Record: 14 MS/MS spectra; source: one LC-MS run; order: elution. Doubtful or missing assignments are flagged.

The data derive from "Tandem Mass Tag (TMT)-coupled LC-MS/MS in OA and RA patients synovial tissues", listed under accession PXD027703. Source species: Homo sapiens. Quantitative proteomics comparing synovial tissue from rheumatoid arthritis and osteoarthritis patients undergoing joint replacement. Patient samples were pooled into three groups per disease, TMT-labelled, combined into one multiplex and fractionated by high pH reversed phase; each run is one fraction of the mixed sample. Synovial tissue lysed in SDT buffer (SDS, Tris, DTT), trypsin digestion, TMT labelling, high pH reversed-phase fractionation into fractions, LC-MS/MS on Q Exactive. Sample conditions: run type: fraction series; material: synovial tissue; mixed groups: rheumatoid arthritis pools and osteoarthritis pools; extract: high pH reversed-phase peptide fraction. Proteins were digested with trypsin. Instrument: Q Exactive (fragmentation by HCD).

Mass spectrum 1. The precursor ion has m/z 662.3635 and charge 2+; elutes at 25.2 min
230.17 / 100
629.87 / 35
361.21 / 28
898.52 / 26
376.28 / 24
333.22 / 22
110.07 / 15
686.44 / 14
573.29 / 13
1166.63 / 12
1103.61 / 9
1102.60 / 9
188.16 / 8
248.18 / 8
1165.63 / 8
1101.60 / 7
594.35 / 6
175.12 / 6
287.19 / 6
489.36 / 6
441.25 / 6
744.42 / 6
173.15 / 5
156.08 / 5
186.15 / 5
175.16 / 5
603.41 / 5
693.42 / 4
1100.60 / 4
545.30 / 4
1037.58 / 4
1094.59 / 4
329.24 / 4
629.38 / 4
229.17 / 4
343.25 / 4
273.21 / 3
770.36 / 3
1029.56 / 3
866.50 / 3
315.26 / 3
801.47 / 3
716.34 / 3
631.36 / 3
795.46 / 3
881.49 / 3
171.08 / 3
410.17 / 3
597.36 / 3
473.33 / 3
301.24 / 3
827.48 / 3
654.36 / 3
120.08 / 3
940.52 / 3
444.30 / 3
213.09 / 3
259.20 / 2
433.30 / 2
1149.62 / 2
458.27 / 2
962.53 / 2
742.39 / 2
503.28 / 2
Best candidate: (+229.16)-MPDM(+15.99)NIK(+229.16) as its M+1 isotope (90%)
Cleavages seen: 6 of 6
From protein: Neuroblast differentiation-associated protein AHNAK (AHNAK, Q09666)
Fragment matches: 376.28 is y1, 489.36 is y2, 603.41 is y3, 962.53 is y6, 361.21 is b1, 458.27 is b2, 573.29 is b3, 686.44 is y4-CH4SO, 801.47 is y5-CH4SO, 898.52 is y6-CH4SO, 333.22 is a1, 545.30 is a3, 629.87 is prec-CH4SO(2+), 230.17 is whole tag

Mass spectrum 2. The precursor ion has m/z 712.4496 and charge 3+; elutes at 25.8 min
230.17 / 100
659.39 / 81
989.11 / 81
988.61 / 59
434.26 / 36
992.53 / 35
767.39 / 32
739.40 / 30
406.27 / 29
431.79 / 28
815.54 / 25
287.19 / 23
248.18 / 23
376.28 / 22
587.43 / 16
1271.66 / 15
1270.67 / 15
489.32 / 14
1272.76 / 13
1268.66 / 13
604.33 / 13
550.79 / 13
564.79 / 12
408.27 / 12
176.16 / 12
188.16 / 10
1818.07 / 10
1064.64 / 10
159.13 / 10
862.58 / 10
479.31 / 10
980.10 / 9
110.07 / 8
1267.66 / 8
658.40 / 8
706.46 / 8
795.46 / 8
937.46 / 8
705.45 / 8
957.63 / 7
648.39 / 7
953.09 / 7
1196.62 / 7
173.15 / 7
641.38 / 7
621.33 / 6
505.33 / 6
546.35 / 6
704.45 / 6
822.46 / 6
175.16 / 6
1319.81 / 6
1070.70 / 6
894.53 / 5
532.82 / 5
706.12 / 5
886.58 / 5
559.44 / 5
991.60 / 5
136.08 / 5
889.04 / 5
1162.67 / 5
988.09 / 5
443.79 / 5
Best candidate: (+229.16)-K(+229.16)IDAAISDK(+229.16)EK(+229.16) as its M+1 isotope (99%)
Cleavages seen: 8 of 10
From protein: Stromelysin-1 (MMP3, P08254)
Fragment matches: 376.28 is y1, 505.33 is y2, 862.58 is y3, 431.79 is y3(2+), 1064.64 is y5, 532.82 is y5(2+), 1319.81 is y8, 587.43 is b1, 815.54 is b3, 408.27 is b3(2+), 886.58 is b4, 443.79 is b4(2+), 957.63 is b5, 479.31 is b5(2+), 1070.70 is b6, 1272.76 is b8, 559.44 is a1, 706.12 is prec-H2O(3+), 230.17 is whole tag, 706.46 is prec-H2O(3+) isotope

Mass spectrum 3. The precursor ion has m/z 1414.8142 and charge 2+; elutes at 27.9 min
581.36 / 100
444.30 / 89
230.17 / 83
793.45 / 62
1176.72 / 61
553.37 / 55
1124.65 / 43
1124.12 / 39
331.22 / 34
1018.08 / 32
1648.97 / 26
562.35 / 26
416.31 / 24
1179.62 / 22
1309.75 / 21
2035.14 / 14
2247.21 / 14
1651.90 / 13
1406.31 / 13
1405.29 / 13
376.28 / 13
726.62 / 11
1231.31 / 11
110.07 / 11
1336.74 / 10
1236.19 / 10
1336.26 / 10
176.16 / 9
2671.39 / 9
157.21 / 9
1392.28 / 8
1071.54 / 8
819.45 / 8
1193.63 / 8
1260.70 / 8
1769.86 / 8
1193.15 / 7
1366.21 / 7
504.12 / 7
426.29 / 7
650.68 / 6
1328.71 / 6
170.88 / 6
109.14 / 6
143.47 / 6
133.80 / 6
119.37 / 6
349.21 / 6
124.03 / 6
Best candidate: (+229.16)-TLHPDLGTDK(+229.16)DK(+229.16)EQWK(+229.16) as its M+1 isotope (99%)
Cleavages seen: 9 of 15
From protein: L-lactate dehydrogenase A chain (LDHA, P00338)
Fragment matches: 376.28 is y1, 562.35 is y2, 819.45 is y4, 1176.72 is y5, 1648.97 is y7, 1018.08 is y11(2+), 1124.12 is y13(2+), 331.22 is b1, 444.30 is b2, 581.36 is b3, 793.45 is b5, 1179.62 is b9, 1651.90 is b11, 426.29 is b2-H2O, 1124.65 is b14-H2O(2+), 416.31 is a2, 553.37 is a3, 1405.29 is prec-H2O(2+), 110.07 is imm H, 230.17 is whole tag

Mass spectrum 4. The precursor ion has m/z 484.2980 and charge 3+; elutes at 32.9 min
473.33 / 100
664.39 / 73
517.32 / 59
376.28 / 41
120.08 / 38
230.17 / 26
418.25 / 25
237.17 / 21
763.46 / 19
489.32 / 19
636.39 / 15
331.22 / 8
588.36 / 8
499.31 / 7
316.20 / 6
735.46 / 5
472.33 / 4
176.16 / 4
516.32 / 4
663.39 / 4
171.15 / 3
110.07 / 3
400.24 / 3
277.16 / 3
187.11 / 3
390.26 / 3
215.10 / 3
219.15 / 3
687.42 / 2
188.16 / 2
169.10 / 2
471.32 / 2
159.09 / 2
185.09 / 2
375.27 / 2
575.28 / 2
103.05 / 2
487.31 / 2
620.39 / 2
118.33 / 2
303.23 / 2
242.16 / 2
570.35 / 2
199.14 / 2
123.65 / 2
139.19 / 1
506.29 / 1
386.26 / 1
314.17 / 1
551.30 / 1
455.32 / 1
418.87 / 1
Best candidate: (+229.16)-TSVFVVDPK(+229.16) as its M+1 isotope (99%)
Cleavages seen: 8 of 8
Fragment matches: 376.28 is y1, 473.33 is y2, 237.17 is y2(2+), 588.36 is y3, 687.42 is y4, 331.22 is b1, 418.25 is b2, 517.32 is b3, 664.39 is b4, 763.46 is b5, 455.32 is y2-H2O, 570.35 is y3-H2O, 400.24 is b2-H2O, 499.31 is b3-H2O, 303.23 is a1, 390.26 is a2, 489.32 is a3, 636.39 is a4, 735.46 is a5, 169.10 is internal SV-H2O, 171.15 is internal VV-CO, 187.11 is internal SV, 199.14 is internal VV, 215.10 is internal VD, 314.17 is internal VVD, 120.08 is imm F, 230.17 is whole tag

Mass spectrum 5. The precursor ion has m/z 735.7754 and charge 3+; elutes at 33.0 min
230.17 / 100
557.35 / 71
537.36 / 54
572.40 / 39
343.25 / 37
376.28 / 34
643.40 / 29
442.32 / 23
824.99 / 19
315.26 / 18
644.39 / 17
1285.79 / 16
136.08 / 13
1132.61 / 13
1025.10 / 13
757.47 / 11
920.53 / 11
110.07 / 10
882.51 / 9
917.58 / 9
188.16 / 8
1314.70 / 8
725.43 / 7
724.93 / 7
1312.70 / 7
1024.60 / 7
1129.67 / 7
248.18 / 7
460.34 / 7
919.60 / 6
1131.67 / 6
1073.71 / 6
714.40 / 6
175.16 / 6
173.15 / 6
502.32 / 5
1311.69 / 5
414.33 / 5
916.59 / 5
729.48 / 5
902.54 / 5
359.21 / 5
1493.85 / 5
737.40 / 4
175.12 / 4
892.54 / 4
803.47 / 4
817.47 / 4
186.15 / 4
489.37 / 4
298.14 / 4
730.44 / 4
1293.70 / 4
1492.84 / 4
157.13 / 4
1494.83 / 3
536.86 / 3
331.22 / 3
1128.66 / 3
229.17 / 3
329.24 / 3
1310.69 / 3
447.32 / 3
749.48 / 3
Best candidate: (+229.16)-LVN(+0.98)SLYPDGSK(+229.16)PVK(+229.16) (99%)
Precursor error: +0.8 ppm
Cleavages seen: 9 of 13
From protein: Transgelin (TAGLN, Q01995)
Fragment matches: 376.28 is y1, 572.40 is y3, 1073.71 is y6, 537.36 is y6(2+), 1285.79 is y8, 643.40 is y8(2+), 724.93 is y9(2+), 824.99 is y11(2+), 882.51 is y12(2+), 343.25 is b1, 442.32 is b2, 557.35 is b3, 644.39 is b4, 757.47 is b5, 920.53 is b6, 1132.61 is b8, 817.47 is b11(2+), 315.26 is a1, 414.33 is a2, 892.54 is a6, 502.32 is internal GSK(+229.16), 714.40 is internal PDGSK(+229.16), 136.08 is imm Y, 230.17 is whole tag, 725.43 is y9(2+) isotope

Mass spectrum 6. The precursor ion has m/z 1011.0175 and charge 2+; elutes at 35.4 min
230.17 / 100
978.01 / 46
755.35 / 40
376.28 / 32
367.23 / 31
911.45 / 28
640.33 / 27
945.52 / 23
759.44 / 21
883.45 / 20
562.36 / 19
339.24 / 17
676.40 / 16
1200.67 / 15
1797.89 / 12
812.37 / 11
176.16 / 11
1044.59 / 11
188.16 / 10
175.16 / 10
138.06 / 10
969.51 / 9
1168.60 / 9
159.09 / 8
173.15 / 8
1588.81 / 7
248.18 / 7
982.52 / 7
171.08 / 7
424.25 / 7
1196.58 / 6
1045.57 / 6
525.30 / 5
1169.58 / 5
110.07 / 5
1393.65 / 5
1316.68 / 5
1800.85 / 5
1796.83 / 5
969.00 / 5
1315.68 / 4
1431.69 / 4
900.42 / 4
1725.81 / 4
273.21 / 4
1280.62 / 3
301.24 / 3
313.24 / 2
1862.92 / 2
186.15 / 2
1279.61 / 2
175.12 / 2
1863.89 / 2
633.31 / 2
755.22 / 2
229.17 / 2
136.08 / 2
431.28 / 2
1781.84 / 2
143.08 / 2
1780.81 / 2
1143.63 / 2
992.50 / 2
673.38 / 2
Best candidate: (+229.16)-HGTDDGVVWM(+15.99)NWK(+229.16) as its M+2 isotope (99%)
Cleavages seen: 10 of 12
From protein: Fibrinogen beta chain (FGB, P02675)
Fragment matches: 376.28 is y1, 562.36 is y2, 676.40 is y3, 367.23 is b1, 424.25 is b2, 525.30 is b3, 640.33 is b4, 755.35 is b5, 812.37 is b6, 911.45 is b7, 759.44 is y4-CH4SO, 945.52 is y5-CH4SO, 1044.59 is y6-CH4SO, 1200.67 is y8-CH4SO, 1588.81 is y12-CH4SO, 992.50 is b8-H2O, 339.24 is a1, 883.45 is a7, 978.01 is prec-CH4SO(2+), 110.07 is imm H, 159.09 is imm W, 230.17 is whole tag

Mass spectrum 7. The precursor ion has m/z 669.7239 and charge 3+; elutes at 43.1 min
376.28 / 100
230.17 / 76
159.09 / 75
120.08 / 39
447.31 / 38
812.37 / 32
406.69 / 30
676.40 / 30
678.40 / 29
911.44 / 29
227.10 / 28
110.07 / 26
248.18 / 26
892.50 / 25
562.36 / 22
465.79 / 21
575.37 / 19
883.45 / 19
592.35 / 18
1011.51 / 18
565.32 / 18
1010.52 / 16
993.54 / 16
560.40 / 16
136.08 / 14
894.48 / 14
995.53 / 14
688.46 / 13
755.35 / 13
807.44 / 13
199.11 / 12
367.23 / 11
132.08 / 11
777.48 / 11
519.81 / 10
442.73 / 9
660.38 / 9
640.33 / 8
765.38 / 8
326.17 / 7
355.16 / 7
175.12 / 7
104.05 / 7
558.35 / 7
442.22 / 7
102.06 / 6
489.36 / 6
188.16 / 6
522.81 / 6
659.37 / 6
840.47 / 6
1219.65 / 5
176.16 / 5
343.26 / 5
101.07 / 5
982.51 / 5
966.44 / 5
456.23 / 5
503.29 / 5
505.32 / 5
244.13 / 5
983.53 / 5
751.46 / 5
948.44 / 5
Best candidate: (+229.16)-FTSIVDTPEVIQAK(+229.16) as its M+1 isotope (99%)
Cleavages seen: 10 of 13
From protein: Nebulin (NEB, P20929)
Fragment matches: 376.28 is y1, 447.31 is y2, 575.37 is y3, 688.46 is y4, 565.32 is b3, 678.40 is b4, 777.48 is b5, 892.50 is b6, 993.54 is b7, 1219.65 is b9, 558.35 is y3-NH3, 326.17 is internal PEV, 101.07 is imm Q, 102.06 is imm E, 120.08 is imm F, 230.17 is whole tag

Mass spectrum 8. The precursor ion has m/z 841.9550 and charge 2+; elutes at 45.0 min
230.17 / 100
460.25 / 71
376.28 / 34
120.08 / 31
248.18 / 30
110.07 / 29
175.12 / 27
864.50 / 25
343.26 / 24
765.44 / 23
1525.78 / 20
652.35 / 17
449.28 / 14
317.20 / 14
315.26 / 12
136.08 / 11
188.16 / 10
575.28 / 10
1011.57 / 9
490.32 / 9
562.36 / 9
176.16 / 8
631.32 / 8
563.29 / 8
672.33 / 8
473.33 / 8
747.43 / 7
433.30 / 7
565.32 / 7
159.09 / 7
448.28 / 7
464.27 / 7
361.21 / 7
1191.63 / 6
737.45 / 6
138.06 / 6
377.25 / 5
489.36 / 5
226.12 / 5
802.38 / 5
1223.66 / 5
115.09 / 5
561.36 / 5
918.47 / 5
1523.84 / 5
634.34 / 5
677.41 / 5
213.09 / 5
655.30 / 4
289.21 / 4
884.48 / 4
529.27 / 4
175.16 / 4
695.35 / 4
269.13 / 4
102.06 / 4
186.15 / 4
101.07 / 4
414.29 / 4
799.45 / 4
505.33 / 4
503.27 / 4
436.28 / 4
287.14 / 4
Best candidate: (+229.16)-SFTSLVFPN(+0.98)GVER (99%)
Precursor error: +4.5 ppm
Cleavages seen: 10 of 12
From protein: Titin (TTN, Q8WZ42)
Fragment matches: 175.12 is y1, 460.25 is y4, 575.28 is y5, 672.33 is y6, 918.47 is y8, 317.20 is b1, 464.27 is b2, 565.32 is b3, 652.35 is b4, 765.44 is b5, 864.50 is b6, 1011.57 is b7, 1223.66 is b9, 287.14 is y2-NH3, 655.30 is y6-NH3, 802.38 is y7-NH3, 634.34 is b4-H2O, 747.43 is b5-H2O, 289.21 is a1, 436.28 is a2, 102.06 is imm E, 120.08 is imm F, 230.17 is whole tag

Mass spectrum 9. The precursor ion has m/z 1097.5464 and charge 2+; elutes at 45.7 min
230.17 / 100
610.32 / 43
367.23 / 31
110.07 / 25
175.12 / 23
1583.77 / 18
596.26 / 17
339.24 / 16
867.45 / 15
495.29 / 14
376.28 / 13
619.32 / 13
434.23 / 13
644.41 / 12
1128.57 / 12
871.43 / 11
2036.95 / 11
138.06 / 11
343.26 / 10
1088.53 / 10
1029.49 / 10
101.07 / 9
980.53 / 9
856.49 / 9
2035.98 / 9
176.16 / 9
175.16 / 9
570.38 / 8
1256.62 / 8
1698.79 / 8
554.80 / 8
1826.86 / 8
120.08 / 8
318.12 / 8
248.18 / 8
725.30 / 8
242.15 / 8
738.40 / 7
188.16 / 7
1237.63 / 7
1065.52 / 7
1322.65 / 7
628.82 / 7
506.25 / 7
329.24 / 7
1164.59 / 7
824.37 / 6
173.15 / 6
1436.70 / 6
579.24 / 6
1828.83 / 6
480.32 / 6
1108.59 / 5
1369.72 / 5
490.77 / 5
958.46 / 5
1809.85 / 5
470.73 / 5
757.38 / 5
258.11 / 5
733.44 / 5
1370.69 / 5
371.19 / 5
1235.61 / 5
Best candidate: (+229.16)-HQDFNSAVQLVENFC(+57.02)R as its M+1 isotope (99%)
Cleavages seen: 13 of 15
From protein: Prothrombin (F2, P00734)
Fragment matches: 175.12 is y1, 596.26 is y4, 725.30 is y5, 824.37 is y6, 1065.52 is y8, 1164.59 is y9, 1235.61 is y10, 1322.65 is y11, 1436.70 is y12, 1583.77 is y13, 1698.79 is y14, 1826.86 is y15, 367.23 is b1, 495.29 is b2, 610.32 is b3, 757.38 is b4, 871.43 is b5, 958.46 is b6, 1029.49 is b7, 1128.57 is b8, 1256.62 is b9, 628.82 is b9(2+), 1369.72 is b10, 318.12 is y2-NH3, 579.24 is y4-NH3, 339.24 is a1, 1088.53 is prec-NH3(2+), 242.15 is internal QL, 101.07 is imm Q, 110.07 is imm H, 120.08 is imm F, 230.17 is whole tag

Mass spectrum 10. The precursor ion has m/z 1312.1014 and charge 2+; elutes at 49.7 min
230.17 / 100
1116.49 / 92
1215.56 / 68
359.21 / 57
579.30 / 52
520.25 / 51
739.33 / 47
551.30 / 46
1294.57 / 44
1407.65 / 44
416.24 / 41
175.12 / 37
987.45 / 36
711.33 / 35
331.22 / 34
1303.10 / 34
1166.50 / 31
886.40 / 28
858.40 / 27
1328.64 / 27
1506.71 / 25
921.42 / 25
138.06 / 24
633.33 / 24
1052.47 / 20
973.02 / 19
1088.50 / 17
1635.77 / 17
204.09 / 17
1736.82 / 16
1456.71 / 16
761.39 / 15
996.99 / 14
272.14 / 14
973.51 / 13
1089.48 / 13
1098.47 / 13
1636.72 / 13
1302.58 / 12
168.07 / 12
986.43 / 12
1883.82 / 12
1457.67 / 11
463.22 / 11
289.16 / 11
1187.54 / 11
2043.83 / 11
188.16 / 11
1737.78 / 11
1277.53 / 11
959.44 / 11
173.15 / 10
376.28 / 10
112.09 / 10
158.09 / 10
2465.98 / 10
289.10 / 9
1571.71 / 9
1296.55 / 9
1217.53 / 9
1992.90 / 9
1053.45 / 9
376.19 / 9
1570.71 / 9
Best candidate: (+229.16)-EGYC(+57.02)FTEVLQNMC(+57.02)QIGSSNR as its M+1 isotope (99%)
Cleavages seen: 19 of 19
From protein: Fibrillin-1 (FBN1, P35555)
Fragment matches: 175.12 is y1, 289.16 is y2, 376.19 is y3, 463.22 is y4, 520.25 is y5, 633.33 is y6, 761.39 is y7, 921.42 is y8, 1052.47 is y9, 1166.50 is y10, 1294.57 is y11, 1407.65 is y12, 1506.71 is y13, 1635.77 is y14, 1736.82 is y15, 359.21 is b1, 416.24 is b2, 579.30 is b3, 739.33 is b4, 886.40 is b5, 987.45 is b6, 1116.49 is b7, 1215.56 is b8, 1328.64 is b9, 1456.71 is b10, 158.09 is y1-NH3, 272.14 is y2-NH3, 1277.53 is y11-NH3, 1098.47 is b7-H2O, 331.22 is a1, 551.30 is a3, 711.33 is a4, 858.40 is a5, 1088.50 is a7, 1302.58 is prec-H2O(2+), 1303.10 is prec-NH3(2+), 289.10 is internal C(+57.02)Q, 112.09 is imm R-NH3, 230.17 is whole tag

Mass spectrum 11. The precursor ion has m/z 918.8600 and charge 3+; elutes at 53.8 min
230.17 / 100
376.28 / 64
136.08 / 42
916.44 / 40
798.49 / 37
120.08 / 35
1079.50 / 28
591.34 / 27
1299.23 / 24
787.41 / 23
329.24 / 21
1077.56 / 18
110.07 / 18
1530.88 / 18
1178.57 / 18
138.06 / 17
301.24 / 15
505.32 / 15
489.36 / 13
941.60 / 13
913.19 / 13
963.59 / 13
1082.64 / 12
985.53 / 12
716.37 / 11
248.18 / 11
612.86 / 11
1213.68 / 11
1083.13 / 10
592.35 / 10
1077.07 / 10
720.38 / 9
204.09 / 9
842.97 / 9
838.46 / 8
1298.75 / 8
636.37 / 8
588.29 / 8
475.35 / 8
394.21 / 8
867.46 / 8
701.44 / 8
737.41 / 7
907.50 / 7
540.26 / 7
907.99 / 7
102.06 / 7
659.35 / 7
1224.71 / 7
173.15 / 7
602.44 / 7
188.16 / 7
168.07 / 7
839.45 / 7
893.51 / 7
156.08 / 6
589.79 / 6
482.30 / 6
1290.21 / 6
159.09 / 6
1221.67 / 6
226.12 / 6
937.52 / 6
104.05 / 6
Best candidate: (+229.16)-VFDEFK(+229.16)PLVEEPQNLIK(+229.16), carrying a sodium ion in place of a proton (+21.982 Da) at an undetermined site (90%)
From protein: Albumin (ALB, P02768)
Fragment matches: 376.28 is y1, 489.36 is y2, 602.44 is y3, 941.60 is y6, 1221.67 is y8, 1530.88 is y11, 1213.68 is y16(2+), 329.24 is b1, 591.34 is b3, 720.38 is b4, 1224.71 is b6, 612.86 is b6(2+), 907.50 is b11(2+), 1077.07 is b14(2+), 301.24 is a1, 913.19 is prec-NH3(3+), 102.06 is imm E, 120.08 is imm F, 230.17 is whole tag, 1077.56 is b14(2+) isotope

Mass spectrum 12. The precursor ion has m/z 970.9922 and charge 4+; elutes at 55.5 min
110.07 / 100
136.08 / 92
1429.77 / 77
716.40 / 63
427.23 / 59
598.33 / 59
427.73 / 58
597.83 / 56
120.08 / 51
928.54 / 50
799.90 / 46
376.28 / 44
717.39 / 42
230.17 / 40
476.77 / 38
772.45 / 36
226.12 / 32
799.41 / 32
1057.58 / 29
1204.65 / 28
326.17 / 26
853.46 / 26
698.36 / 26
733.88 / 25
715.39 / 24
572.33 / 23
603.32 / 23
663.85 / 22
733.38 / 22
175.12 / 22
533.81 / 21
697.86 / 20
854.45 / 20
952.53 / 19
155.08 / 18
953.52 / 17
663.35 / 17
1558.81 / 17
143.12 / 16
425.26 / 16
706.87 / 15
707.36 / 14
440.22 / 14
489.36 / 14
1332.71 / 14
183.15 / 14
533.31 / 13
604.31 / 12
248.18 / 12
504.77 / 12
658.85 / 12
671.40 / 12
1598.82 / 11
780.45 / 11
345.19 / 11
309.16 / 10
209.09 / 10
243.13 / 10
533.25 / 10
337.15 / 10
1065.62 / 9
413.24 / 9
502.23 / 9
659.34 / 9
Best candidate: (+229.16)-GMNALHVLEMSANPLDNN(+0.98)GIEPGAFEGVTVFHIR as its M+1 isotope (45%) / (+229.16)-GMNALHVLEMSAN(+0.98)PLDNNGIEPGAFEGVTVFHIR as its M+1 isotope (30%) / (+229.16)-GMNALHVLEMSANPLDN(+0.98)NGIEPGAFEGVTVFHIR as its M+1 isotope (10%)
From protein: Asporin (ASPN, Q9BXN1)
Fragment matches, taking the likeliest candidate: 175.12 is y1, 425.26 is y3, 572.33 is y4, 671.40 is y5, 772.45 is y6, 928.54 is y8, 1057.58 is y9, 1204.65 is y10, 1332.71 is y12, 1429.77 is y13, 715.39 is y13(2+), 1558.81 is y14, 603.32 is b4, 716.40 is b5, 853.46 is b6, 427.23 is b6(2+), 952.53 is b7, 476.77 is b7(2+), 1065.62 is b8, 533.31 is b8(2+), 597.83 is b9(2+), 663.35 is b10(2+), 706.87 is b11(2+), 799.41 is b13(2+), 697.86 is b11-H2O(2+), 698.36 is b11-NH3(2+), 733.38 is b12-H2O(2+), 733.88 is b12-NH3(2+), 155.08 is internal PG, 226.12 is internal PGA, 243.13 is internal LE, 326.17 is internal PLD, 440.22 is internal NPLD, 502.23 is internal PGAFE, 110.07 is imm H, 120.08 is imm F, 230.17 is whole tag, 533.81 is b8(2+) isotope, 598.33 is b9(2+) isotope, 663.85 is b10(2+) isotope, 799.90 is b13(2+) isotope

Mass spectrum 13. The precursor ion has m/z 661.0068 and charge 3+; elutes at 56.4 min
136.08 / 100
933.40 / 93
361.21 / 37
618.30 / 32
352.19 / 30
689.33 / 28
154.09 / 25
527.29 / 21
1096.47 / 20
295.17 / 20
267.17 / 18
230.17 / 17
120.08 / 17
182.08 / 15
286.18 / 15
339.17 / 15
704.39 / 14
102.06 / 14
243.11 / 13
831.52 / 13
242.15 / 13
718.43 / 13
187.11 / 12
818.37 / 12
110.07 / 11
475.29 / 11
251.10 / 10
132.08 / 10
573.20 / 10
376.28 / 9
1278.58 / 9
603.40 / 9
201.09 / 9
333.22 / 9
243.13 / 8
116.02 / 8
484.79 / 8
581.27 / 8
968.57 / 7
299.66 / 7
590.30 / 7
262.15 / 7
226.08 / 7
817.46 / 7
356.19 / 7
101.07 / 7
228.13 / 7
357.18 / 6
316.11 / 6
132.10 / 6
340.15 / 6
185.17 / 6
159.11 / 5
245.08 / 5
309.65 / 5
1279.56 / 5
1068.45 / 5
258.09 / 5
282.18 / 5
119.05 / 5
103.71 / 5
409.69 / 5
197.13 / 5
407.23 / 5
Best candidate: (+229.16)-MPC(+57.02)AEDYLSVVLNQL (99%)
Precursor error: +4.4 ppm
Cleavages seen: 6 of 14
From protein: Albumin (ALB, P02768)
Fragment matches: 132.10 is y1, 361.21 is b1, 618.30 is b3, 689.33 is b4, 933.40 is b6, 1096.47 is b7, 242.15 is y2-H2O, 243.13 is y2-NH3, 356.19 is y3-H2O, 357.18 is y3-NH3, 1278.58 is b9-H2O, 333.22 is a1, 590.30 is a3, 159.11 is internal SV-CO, 187.11 is internal SV, 201.09 is internal AE, 228.13 is internal LN, 243.11 is internal NQ, 245.08 is internal ED, 258.09 is internal PC(+57.02), 286.18 is internal SVV, 316.11 is internal AED, 573.20 is internal PC(+57.02)AED, 101.07 is imm Q, 102.06 is imm E, 136.08 is imm Y, 230.17 is whole tag

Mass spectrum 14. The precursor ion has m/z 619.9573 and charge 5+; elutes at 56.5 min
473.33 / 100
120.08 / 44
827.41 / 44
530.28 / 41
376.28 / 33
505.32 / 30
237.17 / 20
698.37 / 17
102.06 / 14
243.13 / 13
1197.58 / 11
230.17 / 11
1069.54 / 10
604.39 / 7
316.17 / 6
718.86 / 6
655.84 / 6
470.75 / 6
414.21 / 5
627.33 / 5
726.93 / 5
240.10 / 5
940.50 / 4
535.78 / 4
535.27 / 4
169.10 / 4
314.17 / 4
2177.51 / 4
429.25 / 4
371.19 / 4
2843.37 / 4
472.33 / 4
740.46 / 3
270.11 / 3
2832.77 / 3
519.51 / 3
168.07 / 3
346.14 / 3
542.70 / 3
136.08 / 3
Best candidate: (+229.16)-NADPAELEQIVLSPAFILAAESLPK(+229.16) as its M+1 isotope (90%)
Cleavages seen: 9 of 24
From protein: Collagen alpha-3(VI) chain (COL6A3, P12111)
Fragment matches: 376.28 is y1, 473.33 is y2, 237.17 is y2(2+), 530.28 is b3, 627.33 is b4, 698.37 is b5, 827.41 is b6, 940.50 is b7, 1069.54 is b8, 1197.58 is b9, 169.10 is internal PA, 243.13 is internal EL, 314.17 is internal AEL, 316.17 is internal PAF, 371.19 is internal LEQ, 429.25 is internal PAFI, 102.06 is imm E, 120.08 is imm F, 230.17 is whole tag